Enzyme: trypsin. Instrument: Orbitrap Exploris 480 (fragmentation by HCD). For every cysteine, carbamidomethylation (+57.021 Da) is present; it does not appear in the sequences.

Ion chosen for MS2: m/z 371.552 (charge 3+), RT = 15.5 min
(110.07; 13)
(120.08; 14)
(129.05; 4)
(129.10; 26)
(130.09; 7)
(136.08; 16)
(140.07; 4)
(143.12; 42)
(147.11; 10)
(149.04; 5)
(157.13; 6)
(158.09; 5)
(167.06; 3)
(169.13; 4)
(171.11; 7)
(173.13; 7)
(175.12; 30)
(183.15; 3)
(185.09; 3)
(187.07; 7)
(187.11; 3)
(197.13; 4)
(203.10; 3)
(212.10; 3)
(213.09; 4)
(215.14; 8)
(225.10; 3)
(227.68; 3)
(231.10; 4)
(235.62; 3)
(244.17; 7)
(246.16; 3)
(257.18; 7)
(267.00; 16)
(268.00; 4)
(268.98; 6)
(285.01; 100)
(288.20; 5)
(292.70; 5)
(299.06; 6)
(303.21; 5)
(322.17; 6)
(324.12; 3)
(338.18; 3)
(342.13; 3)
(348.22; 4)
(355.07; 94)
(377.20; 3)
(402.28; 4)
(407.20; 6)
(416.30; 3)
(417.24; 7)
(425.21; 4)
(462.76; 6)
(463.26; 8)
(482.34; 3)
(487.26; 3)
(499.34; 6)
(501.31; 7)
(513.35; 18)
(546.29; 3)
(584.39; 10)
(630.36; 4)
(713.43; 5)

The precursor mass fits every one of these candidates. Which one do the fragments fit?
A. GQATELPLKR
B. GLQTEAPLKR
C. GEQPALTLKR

It is B, GLQTEAPLKR. Matches (b and y ions) = 5 for A, 9 for B and 4 for C.

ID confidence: secure
Fragment annotation:
175.12 y1
303.21 y2
416.30 y3
513.35 y4
257.18 y4²⁺
584.39 y5
292.70 y5²⁺
713.43 y6
171.11 b2
158.09 y1-NH3
348.22 y6-H2O²⁺
462.76 y8-H2O²⁺
463.26 y8-NH3²⁺
143.12 a2